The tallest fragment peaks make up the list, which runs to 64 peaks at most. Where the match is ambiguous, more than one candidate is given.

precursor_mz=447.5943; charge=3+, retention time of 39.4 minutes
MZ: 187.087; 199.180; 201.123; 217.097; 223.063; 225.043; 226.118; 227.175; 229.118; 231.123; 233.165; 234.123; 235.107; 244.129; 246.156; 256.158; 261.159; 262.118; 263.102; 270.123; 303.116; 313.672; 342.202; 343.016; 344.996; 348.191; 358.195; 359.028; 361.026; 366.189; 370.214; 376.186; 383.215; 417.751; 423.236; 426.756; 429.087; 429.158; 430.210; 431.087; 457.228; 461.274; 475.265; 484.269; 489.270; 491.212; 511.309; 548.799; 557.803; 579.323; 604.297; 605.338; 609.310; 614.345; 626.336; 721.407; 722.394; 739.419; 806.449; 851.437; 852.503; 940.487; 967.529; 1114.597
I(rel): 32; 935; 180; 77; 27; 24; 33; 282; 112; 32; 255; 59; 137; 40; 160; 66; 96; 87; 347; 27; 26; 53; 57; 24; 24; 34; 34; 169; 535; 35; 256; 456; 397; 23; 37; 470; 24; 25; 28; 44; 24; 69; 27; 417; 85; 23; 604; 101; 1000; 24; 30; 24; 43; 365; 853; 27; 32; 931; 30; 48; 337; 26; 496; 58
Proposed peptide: ILFDILDKHAR, probability 99%
Modifications: none | Monoisotopic mass: 1339.7612 Da | Error: -0.1 ppm | Intensity explained: 86% | Bonds covered: 9 of 10 | Taxon: Chaetomium thermophilum | Observed mass: 1339.761 Da | Residues the ladder does not order: A10-R11
Fragment assignments: y2 246.156, y3 383.215, y4 511.309, y4++ 256.158, y5 626.336, y5++ 313.672, y6 739.419, y6++ 370.214, y7 852.503, y7++ 426.756, y8 967.529, y8++ 484.269, y9 1114.597, y9++ 557.803, y10++ 614.345, b2 227.175, b4 489.270, y3-NH3 366.189, y5-NH3 609.310, y6-H2O 721.407, y6-NH3 722.394, y7-H2O++ 417.751, y8-H2O++ 475.265, y9-H2O++ 548.799, y10-H2O++ 605.338, a2 199.180, a4 461.274, int(DI-CO) 201.123, int(DI) 229.118, int(LF-CO) 233.165, int(FD-CO) 235.107, int(DK) 244.129, int(LF) 261.159, int(FD) 263.102, int(DIL) 342.202, int(LFD) 376.186, int(DILD) 457.228

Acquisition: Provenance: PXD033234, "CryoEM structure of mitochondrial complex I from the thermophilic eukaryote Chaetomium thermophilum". Sampled organism(s): Thermochaetoides thermophila. The enzyme used for digestion was trypsin. Instrument: Orbitrap Fusion Lumos (fragmentation by HCD).